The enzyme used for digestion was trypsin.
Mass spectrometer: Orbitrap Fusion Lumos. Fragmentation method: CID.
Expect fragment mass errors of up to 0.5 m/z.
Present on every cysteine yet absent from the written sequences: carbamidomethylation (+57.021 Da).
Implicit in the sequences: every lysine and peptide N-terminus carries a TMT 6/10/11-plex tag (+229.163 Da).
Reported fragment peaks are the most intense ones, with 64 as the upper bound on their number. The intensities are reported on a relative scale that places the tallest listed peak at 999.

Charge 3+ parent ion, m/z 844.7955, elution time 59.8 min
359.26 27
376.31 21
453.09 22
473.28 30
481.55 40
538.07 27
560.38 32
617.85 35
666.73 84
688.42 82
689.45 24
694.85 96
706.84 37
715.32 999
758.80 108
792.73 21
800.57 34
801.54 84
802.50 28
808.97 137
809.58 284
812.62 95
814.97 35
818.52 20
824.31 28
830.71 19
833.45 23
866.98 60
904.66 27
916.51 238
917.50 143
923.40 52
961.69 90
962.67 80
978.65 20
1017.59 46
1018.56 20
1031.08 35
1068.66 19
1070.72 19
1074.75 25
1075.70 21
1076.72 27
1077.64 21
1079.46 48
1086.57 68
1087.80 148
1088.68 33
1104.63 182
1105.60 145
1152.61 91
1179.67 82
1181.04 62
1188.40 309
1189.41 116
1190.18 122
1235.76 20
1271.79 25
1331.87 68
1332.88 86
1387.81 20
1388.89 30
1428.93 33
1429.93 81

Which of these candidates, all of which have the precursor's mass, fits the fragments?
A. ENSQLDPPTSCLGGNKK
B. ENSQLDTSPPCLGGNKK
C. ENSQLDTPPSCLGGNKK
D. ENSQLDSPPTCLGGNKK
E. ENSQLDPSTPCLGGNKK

B; ENSQLDTSPPCLGGNKK. Matched ions (b and y): 18 for A, 25 for B, 20 for C, 18 for D and 20 for E.

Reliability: 99%
Explained peaks: 359.26 b1, 376.31 y1, 473.28 b2, 481.55 y5 2+, 538.07 y6 2+, 560.38 b3, 666.73 y8 2+, 688.42 b4, 689.45 b4 13C, 715.32 y9 2+, 758.80 y10 2+, 801.54 b5, 802.50 b5 13C, 808.97 y11 2+, 814.97 b13 2+, 904.66 y4, 916.51 b6, 917.50 b6 13C, 961.69 y5, 1017.59 b7, 1018.56 b7 13C, 1074.75 y6, 1075.70 y6 13C, 1086.57 b8-H2O, 1087.80 y16 2+, 1104.63 b8, 1105.60 b8 13C, 1331.87 y8, 1428.93 y9